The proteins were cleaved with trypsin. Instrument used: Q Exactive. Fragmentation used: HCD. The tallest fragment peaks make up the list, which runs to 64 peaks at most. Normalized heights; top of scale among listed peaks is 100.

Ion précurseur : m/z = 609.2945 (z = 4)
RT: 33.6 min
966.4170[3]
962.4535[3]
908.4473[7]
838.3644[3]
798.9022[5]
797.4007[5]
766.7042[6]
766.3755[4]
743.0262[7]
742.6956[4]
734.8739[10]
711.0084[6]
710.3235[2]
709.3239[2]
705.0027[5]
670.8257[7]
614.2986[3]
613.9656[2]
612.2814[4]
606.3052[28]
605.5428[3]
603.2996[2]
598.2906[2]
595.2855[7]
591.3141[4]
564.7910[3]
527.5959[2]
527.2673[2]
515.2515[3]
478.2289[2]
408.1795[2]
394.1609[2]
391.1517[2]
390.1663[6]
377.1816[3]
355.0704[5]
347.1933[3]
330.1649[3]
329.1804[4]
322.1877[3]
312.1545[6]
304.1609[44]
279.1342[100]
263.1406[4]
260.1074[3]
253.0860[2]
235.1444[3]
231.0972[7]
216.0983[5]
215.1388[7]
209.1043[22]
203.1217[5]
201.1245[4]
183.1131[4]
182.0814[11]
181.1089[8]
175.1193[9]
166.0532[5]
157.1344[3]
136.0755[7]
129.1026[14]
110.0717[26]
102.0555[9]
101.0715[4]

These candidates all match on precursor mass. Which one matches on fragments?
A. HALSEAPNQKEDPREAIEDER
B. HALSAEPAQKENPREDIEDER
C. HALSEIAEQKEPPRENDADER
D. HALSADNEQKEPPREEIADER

Candidate D. b and y ion matches: 9 for A, 8 for B, 9 for C and 19 for D.

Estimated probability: 99%
Fragment matches: 304.16 = y2; 606.31 = y10 2+; 110.07 = imm H; 209.10 = b2; 734.87 = y12 2+; 175.12 = y1; 102.06 = imm E; 181.11 = a2; 595.29 = b6; 670.83 = y11 2+; 743.03 = y19 3+ 13C; 711.01 = b19 3+; 766.70 = y20 3+ 13C; 705.00 = y18 3+; 798.90 = y13 2+; 183.11 = int(LS-H2O); 101.07 = imm Q; 201.12 = int(LS); 612.28 = b11 2+; 742.70 = y19 3+; 766.38 = y20 3+; 614.30 = y15 3+ 13C; 322.19 = b3; 838.36 = b8; 966.42 = b9; 613.97 = y15 3+; 709.32 = b7; 603.30 = y5